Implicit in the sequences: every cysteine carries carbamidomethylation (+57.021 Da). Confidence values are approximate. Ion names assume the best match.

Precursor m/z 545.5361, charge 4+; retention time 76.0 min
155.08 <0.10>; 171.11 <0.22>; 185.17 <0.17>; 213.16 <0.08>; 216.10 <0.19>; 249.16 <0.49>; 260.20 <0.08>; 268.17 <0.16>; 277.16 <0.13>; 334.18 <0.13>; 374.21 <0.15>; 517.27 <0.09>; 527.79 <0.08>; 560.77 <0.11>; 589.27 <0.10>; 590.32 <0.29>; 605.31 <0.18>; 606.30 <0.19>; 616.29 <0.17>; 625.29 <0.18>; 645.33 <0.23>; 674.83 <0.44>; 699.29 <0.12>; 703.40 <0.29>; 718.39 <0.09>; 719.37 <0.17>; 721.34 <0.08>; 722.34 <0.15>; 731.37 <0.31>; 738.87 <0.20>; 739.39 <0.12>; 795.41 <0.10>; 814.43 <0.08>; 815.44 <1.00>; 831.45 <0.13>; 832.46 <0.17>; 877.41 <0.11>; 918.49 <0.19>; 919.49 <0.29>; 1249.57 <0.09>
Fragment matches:
- 877.41: y7
- 560.77: y9²⁺
- 1249.57: y10
- 625.29: y10²⁺
- 674.83: y11²⁺
- 731.37: y12²⁺
- 605.31: b5
- 718.39: b6
- 616.29: y10-H2O²⁺
Assignment: KYQNAIIVEDKEELETEK
Confidence: 90%
Mods: none | Chemical formula: C95H155N23O35 | Calculated mass: 2178.1056 Da | Bonds covered: 6 of 17 | Protein match: 5'-3' exoribonuclease 1 (XRN1, P22147) | Taxon: Saccharomyces cerevisiae

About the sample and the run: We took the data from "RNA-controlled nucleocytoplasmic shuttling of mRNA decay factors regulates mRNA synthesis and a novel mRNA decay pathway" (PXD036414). Derived from Saccharomyces cerevisiae. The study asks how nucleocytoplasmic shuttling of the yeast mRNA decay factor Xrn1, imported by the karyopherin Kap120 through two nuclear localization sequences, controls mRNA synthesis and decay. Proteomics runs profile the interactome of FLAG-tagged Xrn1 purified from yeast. Sample details: treatment: anti-FLAG pull-down (bait Xrn1-FLAG); extract: SDS-PAGE in-gel tryptic digest. Peptides were generated by digestion with trypsin. The peptide ions were fragmented by HCD; the mass spectrometer was Q Exactive.